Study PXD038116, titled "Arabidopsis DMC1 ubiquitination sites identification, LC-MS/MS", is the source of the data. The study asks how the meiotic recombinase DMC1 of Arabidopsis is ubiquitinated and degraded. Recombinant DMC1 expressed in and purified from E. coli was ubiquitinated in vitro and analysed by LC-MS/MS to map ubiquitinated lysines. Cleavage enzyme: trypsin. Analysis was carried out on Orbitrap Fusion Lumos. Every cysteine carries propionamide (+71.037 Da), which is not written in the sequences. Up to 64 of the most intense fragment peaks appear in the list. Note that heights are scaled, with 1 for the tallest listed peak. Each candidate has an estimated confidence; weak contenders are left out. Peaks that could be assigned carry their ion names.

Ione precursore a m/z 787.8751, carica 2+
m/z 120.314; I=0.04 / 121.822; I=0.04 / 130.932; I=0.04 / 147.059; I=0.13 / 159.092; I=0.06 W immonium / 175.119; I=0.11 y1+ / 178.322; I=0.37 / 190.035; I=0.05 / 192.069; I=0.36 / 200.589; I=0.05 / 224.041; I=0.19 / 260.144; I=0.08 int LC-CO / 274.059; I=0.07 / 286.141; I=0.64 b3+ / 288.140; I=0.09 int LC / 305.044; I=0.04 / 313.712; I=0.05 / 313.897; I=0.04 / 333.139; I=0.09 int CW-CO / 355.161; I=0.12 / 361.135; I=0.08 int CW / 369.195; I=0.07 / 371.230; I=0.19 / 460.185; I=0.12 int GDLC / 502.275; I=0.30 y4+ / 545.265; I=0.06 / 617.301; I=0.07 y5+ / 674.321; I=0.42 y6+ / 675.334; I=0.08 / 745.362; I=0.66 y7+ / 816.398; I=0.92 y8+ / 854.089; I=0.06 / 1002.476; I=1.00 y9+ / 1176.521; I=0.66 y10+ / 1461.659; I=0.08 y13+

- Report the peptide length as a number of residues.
  Number of residues: 14.

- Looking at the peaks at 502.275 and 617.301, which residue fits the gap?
  Peak-to-peak difference 115.026; matches aspartate (D), residue mass 115.027.

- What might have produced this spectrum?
    IGDLCWAAGDQQAR: 0.99

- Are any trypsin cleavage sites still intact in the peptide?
  None present.